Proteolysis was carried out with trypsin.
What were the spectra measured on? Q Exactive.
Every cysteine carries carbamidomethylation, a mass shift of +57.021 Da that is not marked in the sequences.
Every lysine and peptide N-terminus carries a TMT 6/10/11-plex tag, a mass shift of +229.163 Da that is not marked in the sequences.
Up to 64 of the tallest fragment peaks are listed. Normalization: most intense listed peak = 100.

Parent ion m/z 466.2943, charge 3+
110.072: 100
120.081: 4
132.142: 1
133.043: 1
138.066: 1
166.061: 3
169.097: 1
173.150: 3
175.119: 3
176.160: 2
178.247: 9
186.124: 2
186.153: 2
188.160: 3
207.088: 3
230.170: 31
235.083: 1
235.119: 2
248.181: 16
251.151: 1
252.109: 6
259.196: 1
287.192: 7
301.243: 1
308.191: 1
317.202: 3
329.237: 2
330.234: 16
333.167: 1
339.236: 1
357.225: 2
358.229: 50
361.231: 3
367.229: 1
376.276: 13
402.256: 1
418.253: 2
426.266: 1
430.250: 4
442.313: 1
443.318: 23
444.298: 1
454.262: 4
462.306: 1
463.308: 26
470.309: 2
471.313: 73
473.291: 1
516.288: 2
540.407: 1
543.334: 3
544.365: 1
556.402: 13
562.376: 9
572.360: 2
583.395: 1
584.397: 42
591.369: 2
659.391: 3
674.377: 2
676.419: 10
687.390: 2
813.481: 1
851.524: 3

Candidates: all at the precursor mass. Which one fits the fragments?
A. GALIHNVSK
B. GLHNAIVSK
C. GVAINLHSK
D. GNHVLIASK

Option A. Totals of matched b and y ions: 11 for A, 5 for B, 4 for C and 3 for D.

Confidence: secure
Peak annotations:
- y1, 376.276
- y2, 463.308
- y3, 562.376
- y4, 676.419
- y5, 813.481
- b1, 287.192
- b2, 358.229
- b3, 471.313
- b4, 584.397
- b5^2+, 361.231
- b6^2+, 418.253
- y3-H2O, 544.365
- y4-NH3, 659.391
- a1, 259.196
- a2, 330.234
- a3, 443.318
- a4, 556.402
- internal-IH, 251.151
- internal-HN, 252.109
- immonium H, 110.072
- tag ion, 230.170